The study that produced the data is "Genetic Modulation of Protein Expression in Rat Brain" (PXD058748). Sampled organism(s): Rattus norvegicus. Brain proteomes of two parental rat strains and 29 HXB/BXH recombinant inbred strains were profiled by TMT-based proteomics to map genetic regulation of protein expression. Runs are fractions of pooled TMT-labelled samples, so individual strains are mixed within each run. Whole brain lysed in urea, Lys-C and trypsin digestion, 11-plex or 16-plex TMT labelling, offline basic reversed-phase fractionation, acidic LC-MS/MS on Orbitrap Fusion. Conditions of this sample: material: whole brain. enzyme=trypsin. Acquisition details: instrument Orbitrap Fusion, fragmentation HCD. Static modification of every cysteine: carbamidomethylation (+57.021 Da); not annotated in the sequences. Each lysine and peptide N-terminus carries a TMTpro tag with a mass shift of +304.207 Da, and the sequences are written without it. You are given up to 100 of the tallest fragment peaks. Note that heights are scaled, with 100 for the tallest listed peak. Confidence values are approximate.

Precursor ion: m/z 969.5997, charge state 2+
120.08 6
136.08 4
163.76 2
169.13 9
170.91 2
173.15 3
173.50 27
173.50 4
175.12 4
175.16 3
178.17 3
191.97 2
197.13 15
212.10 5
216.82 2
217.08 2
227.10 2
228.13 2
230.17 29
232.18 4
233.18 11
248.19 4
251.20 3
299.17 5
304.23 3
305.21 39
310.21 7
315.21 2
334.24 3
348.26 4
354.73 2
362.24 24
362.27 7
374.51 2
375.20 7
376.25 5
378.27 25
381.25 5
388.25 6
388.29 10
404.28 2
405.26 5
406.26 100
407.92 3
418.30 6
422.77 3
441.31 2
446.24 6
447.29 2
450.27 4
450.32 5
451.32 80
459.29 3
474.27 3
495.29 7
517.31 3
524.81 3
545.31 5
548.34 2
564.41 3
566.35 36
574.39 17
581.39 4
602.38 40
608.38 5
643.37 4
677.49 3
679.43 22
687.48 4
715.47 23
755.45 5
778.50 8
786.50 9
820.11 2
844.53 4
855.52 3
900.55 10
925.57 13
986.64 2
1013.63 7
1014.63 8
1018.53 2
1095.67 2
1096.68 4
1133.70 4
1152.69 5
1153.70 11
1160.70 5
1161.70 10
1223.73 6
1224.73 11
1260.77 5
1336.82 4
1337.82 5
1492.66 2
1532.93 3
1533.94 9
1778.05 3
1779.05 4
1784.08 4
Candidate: TPVIAGGIFVIDK
Conf.: 99%
Also possible: none close
Monoisotopic mass: 1937.1847 Da | Explained intensity: 61% | Neutral mass: 1937.185 Da
Marked peaks: 406.26 b(1); 451.32 y(1); 602.38 b(3); 305.21 cleaved tag; 566.35 y(2); 378.27 a(1); 715.47 b(4); 679.43 y(3); 574.39 a(3); 197.13 internal PV; 925.57 y(5); 900.55 b(7); 169.13 internal PV-CO; 786.50 b(5); 1014.63 b(8) M+1; 778.50 y(4); 310.21 internal PVI; 495.29 internal PVIAGG; 1013.63 b(8); 375.20 internal GGIF; 120.08 F immonium; 1223.73 y(9); 1160.70 b(9); 299.17 internal IAGG; 1152.69 y(8); 381.25 internal PVIA; 1337.82 y(10) M+1; 687.48 a(4); 1336.82 y(10); 1532.93 y(12); 228.13 internal GGI; 1095.67 y(7); 548.34 y(7)(2+)